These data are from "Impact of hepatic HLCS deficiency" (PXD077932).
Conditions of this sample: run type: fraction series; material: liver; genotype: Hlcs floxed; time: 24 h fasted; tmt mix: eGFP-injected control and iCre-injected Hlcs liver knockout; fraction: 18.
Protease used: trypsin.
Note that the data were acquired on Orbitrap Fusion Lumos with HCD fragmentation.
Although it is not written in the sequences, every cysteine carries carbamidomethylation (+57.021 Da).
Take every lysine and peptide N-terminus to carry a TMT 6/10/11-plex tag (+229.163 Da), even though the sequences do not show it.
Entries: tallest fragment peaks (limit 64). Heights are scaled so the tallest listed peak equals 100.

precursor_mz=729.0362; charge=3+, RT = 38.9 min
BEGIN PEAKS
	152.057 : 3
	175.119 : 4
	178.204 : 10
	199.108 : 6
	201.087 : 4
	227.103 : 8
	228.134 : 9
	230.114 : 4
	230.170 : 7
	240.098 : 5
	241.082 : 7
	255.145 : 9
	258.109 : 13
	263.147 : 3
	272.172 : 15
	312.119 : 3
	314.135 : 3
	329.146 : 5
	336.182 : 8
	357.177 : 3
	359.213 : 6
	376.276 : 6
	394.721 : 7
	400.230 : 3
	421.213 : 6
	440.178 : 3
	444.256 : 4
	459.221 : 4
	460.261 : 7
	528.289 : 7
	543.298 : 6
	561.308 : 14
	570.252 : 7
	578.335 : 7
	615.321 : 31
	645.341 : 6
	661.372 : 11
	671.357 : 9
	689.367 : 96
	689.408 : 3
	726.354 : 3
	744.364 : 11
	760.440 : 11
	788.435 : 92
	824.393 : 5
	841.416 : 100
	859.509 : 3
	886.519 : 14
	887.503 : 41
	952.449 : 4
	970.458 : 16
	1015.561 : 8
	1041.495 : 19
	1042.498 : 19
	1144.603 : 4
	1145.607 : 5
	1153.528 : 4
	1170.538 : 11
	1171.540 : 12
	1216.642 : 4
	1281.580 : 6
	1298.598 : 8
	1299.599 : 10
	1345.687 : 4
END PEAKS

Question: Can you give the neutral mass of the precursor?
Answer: Using (m/z − 1.00728) × 3, the mass is 2184.087 Da.

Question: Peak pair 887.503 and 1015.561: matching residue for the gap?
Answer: The step is 128.058; glutamine (Q) has residue mass 128.059 and matches it.

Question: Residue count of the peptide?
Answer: Its length is 18 residues.

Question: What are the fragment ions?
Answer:
y1+	175.119
y2+	272.172
y3+	400.230
y5+	528.289
y6+	615.321
y7+	744.364
y8+	841.416
y8++	421.213
y9+	970.458
y10+	1041.495
y11+	1170.538
y12+	1298.598
b1+	359.213
b2+	460.261
b3+	561.308
b4+	689.367
b5+	788.435
b6+	887.503
b7+	1015.561
b8+	1144.603
y2-NH3+	255.145
y7-H2O+	726.354
y8-NH3+	824.393
y9-H2O+	952.449
y12-NH3+	1281.580
b3-H2O+	543.298
b4-H2O+	671.357
a4+	661.372
a5+	760.440
a6+	859.509
int EP-CO	199.108
int EA	201.087
int EP	227.103
int QV	228.134
int TQ	230.114
int QE-H2O	240.098
int QE	258.109
int PES	314.135
int QEA	329.146
int VQE	357.177
int PESGAQ	570.252
intact tag	230.170
y10+ 13C	1042.498
b8+ 13C	1145.607
y11+ 13C	1171.540
y12+ 13C	1299.599

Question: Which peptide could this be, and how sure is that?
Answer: {"ETTQVVQEAEPESGAQPR": "very high, 99%"}

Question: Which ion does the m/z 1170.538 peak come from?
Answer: m/z 1170.538 is due to y11+, that is, the last 11 residues (EAEPESGAQPR), charge 1+.